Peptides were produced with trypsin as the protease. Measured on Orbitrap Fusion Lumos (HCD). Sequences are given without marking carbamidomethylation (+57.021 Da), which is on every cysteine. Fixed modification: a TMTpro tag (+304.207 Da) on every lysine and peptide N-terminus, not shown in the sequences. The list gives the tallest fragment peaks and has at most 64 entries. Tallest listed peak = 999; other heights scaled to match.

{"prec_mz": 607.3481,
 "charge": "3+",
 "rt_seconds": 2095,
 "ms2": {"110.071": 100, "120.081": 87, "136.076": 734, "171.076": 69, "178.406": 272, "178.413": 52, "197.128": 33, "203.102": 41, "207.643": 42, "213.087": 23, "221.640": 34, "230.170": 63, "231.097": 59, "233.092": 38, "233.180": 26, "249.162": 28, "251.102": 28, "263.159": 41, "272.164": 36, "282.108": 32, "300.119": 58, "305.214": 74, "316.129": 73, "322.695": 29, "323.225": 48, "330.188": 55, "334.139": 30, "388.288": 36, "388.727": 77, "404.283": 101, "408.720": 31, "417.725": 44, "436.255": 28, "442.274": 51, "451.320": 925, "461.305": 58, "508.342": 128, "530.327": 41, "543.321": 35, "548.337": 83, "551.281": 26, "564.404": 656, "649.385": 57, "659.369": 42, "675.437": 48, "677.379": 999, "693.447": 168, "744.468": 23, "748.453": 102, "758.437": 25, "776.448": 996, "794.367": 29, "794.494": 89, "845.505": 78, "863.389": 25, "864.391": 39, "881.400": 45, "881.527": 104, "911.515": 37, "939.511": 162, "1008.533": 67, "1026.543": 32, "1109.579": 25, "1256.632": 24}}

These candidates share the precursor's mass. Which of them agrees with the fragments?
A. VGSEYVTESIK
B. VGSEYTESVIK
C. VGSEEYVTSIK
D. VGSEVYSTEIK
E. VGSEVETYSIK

Select D (VGSEVYSTEIK). Matched b and y ions by option: 9 for A, 7 for B, 7 for C, 13 for D and 8 for E.

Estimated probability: 99%
Interpreted peaks: 136.076 [Imm-Y]; 203.102 [TE-CO internal]; 213.087 [TE-H2O internal]; 231.097 [TE internal]; 233.092 [YS-H2O internal]; 251.102 [YS internal]; 305.214 [whole tag]; 404.283 [b1]; 451.320 [y1]; 461.305 [b2]; 530.327 [b3-H2O]; 548.337 [b3]; 564.404 [y2]; 649.385 [a4]; 659.369 [b4-H2O]; 675.437 [y3-H2O]; 677.379 [b4]; 693.447 [y3]; 748.453 [a5]; 758.437 [b5-H2O]; 776.448 [b5]; 794.494 [y4]; 881.527 [y5]; 911.515 [a6]; 939.511 [b6]; 1008.533 [b7-H2O]; 1026.543 [b7]; 1109.579 [b8-H2O]; 1256.632 [b9]